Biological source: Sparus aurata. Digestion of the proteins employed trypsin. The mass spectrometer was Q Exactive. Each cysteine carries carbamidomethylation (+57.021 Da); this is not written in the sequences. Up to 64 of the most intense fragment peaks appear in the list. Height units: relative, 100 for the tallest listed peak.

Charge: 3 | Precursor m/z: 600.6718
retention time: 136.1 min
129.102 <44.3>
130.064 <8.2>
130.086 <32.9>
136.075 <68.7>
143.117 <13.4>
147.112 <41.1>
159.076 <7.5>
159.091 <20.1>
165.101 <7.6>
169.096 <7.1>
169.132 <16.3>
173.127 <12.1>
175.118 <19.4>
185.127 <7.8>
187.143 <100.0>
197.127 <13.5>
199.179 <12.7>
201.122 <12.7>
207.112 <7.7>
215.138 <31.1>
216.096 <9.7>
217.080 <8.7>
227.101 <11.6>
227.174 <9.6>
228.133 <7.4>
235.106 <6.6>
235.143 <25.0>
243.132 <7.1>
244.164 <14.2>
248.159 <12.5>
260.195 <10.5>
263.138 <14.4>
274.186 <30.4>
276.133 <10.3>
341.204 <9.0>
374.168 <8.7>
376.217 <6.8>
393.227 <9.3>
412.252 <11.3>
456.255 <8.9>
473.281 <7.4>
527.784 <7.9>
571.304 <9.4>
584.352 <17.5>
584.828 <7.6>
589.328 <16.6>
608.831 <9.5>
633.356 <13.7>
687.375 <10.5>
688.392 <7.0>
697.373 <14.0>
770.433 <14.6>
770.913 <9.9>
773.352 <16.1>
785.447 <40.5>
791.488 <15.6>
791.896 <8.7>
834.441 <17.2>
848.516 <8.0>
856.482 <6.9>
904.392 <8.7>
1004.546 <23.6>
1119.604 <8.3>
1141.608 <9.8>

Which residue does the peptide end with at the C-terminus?
That is lysine (K).

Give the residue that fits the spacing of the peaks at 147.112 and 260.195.
gap=113.083; residue=leucine or isoleucine (L/I); residue mass=113.084

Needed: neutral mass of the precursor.
It comes to 1798.994 Da, via (m/z − 1.00728) × 3.

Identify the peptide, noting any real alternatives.
RGIEKPPFELPEFIK
Posterior probability: 0.99

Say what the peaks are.
- 147.112: y1
- 260.195: y2
- 633.356: y5
- 1119.604: y9
- 608.831: y10²⁺
- 456.255: b4
- 584.352: b5
- 341.204: b6²⁺
- 527.784: b9²⁺
- 697.373: b12²⁺
- 770.913: b13²⁺
- 129.102: y1-H2O
- 130.086: y1-NH3
- 1004.546: y8-H2O
- 374.168: internal PFE